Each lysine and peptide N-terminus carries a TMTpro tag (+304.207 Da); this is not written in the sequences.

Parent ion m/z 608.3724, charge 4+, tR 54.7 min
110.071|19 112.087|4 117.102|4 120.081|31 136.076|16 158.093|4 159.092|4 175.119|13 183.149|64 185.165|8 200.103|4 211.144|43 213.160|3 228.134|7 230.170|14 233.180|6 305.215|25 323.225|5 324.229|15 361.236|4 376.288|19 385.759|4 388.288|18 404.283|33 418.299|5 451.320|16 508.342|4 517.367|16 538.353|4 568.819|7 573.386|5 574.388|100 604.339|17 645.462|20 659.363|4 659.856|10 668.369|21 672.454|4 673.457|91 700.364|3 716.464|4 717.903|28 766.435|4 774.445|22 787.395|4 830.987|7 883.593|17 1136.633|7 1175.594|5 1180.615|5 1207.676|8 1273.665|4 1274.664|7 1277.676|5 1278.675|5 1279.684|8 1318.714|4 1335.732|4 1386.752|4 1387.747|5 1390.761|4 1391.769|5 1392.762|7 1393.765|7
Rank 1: VLGVPIIVQASQAEKNR
Match probability: 99%
Modifications: only the fixed ones | Calculated mass: 2429.4615 Da | Error: -0.4 ppm | Intensity explained: 72% | Backbone bonds with an ion: 12 of 16 | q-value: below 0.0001 | Protein's organism: Homo sapiens | Neutral mass: 2429.460 Da
Fragment assignments: Imm-R-NH3 at 112.087, y1-NH3+ at 158.093, y1+ at 175.119, int PI-CO at 183.149, int IV-CO at 185.165, int QA at 200.103, int PI at 211.144, int IV at 213.160, int VQ at 228.134, intact tag at 305.215, int PII at 324.229, y3++ at 361.236, a1+ at 376.288, b1+ at 404.283, b2+ at 517.367, y7++ at 568.819, b3+ at 574.388, y8++ at 604.339, a4+ at 645.462, y9-H2O++ at 659.363, y9-NH3++ at 659.856, y9++ at 668.369, b4+ at 673.457, y10++ at 717.903, y11++ at 774.445, y12++ at 830.987, b6+ at 883.593, y7+ at 1136.633, y8+ at 1207.676, y9-NH3+ at 1318.714, y9+ at 1335.732

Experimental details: The analysed material came from Homo sapiens. Enzyme: trypsin. Spectra from Orbitrap Exploris 480, fragmentation method HCD.